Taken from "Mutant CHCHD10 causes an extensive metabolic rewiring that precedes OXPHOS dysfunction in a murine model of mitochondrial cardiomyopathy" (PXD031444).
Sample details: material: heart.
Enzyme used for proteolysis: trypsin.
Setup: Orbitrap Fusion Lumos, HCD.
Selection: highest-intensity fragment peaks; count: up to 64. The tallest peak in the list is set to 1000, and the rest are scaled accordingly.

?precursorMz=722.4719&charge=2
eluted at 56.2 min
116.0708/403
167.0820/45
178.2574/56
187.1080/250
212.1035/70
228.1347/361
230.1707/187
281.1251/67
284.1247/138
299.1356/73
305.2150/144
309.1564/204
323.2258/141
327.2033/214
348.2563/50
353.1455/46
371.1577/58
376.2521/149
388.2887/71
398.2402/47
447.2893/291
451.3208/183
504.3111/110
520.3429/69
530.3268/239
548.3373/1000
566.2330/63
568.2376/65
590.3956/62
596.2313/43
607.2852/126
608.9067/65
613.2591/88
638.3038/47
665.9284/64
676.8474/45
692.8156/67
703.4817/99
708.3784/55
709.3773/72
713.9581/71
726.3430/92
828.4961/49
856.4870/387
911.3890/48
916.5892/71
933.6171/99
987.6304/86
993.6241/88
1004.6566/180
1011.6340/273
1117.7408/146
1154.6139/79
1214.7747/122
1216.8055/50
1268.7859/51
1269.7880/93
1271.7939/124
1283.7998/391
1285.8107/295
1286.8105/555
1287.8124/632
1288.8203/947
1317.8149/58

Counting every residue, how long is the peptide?
Residue count: 10.

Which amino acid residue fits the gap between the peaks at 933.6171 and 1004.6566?
That is a gap of 71.0395, so it matches alanine (A) (residue mass 71.0371).

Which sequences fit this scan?
LNVLANVIRK[+304.2071]
Probability: 99%
Competing matches: n/a

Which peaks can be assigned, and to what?
- y1, 451.32
- y5, 933.62
- y6, 1004.66
- y7, 1117.74
- y8, 1216.81
- y8^2, 608.91
- y9^2, 665.93
- b2, 228.13
- b3, 327.20
- b9, 993.62
- y2-NH3, 590.40
- y3-NH3, 703.48
- y5-NH3, 916.59
- y6-NH3, 987.63
- parent-NH3^2, 713.96
- intact tag, 305.22

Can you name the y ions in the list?
y1, y5, y6, y7, y8 and y9.

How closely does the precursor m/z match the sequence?
Calculated m/z: 722.4702; error: +2.4 ppm.

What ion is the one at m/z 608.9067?
The peak at m/z 608.9067 is y8^2: the last 8 residues (VLANVIRK), charge 2+.